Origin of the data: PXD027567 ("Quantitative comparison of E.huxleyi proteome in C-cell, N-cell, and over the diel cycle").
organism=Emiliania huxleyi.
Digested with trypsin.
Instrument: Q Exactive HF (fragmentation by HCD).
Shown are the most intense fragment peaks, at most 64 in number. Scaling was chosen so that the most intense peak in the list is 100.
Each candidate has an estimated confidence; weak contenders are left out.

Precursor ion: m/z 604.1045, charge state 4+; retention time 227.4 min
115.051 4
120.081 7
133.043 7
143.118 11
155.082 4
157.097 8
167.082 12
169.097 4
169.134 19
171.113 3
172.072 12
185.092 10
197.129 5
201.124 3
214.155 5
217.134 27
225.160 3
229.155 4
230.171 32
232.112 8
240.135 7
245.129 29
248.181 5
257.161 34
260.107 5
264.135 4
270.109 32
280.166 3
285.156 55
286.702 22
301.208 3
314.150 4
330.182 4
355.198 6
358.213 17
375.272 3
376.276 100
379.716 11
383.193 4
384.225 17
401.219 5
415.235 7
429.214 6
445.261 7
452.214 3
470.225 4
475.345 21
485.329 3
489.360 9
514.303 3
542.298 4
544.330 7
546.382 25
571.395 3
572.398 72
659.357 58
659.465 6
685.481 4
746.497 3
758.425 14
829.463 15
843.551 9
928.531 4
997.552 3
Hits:
* [+229.1629]-ASGVDVAVC[+57.0215]VPSPFLIPVK[+229.1629] (99%)
Modified residues: a TMT 6/10/11-plex tag on the N-terminus, carbamidomethylation on C9 and a TMT 6/10/11-plex tag on K19
Bond coverage: 11 of 18
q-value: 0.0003
Protein: Triosephosphate isomerase (TIM, R1CNI7)
Protein positions: 34-52
Protein's organism: Emiliania huxleyi
Observed mass: 2412.389 Da
Order taken from the database: S2-G3, C9-L15
Assigned peaks:
120.08 → Imm-F
133.04 → Imm-C(cam)
230.17 → whole tag
286.70 → y3++
301.21 → b1+
358.21 → internal PFL
376.28 → y1+
429.21 → internal PSPF
445.26 → b3+
475.35 → y2+
542.30 → internal PSPFL
544.33 → b4+
572.40 → y3+
659.36 → b5+
685.48 → y4+
758.43 → b6+
829.46 → b7+
928.53 → b8+